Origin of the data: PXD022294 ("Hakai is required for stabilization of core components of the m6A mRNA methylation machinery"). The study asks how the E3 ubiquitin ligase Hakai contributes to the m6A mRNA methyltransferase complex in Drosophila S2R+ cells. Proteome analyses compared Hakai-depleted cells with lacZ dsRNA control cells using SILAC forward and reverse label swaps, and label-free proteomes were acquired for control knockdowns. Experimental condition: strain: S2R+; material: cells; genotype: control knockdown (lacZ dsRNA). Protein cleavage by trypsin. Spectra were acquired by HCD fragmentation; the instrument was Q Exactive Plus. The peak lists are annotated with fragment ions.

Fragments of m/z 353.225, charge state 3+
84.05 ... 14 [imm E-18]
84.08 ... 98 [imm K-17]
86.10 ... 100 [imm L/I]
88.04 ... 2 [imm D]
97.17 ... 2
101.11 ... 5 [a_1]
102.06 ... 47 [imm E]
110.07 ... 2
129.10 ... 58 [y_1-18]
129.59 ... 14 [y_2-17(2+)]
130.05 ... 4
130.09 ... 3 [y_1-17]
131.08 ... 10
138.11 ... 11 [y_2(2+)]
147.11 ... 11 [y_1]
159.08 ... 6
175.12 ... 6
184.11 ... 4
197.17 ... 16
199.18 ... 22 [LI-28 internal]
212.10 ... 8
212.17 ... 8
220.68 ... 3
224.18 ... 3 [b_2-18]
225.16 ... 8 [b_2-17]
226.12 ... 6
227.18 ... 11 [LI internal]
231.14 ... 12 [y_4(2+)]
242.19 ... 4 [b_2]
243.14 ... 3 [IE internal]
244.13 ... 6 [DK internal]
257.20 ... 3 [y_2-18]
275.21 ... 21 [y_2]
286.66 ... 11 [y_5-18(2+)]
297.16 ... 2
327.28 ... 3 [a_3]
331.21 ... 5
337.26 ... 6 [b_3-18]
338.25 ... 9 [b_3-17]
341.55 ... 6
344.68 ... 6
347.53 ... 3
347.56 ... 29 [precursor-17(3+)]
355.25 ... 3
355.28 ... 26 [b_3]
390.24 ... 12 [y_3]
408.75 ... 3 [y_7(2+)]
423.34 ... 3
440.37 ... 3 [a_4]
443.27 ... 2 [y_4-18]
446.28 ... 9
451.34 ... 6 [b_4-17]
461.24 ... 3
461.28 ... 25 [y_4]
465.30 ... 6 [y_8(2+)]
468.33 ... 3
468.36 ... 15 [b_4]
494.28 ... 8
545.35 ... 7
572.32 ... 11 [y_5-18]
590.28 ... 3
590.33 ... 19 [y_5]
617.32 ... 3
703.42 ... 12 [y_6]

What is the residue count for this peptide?
Its length is 9 residues.

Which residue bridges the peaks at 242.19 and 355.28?
The gap comes to 113.09. The residue that fits is leucine or isoleucine (L/I), residue mass 113.08.

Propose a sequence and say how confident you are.
KLIIEADKK (99%)

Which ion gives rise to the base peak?
The identity of the m/z 86.10 peak is imm L/I: the immonium ion of leucine or isoleucine.

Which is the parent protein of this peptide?
ATP-citrate synthase (Q6AWP8), residues 620 to 628 (not unique: other genes encoding it, 1).

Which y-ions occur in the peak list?
y1, y2, y3, y4, y5, y6, y7 and y8.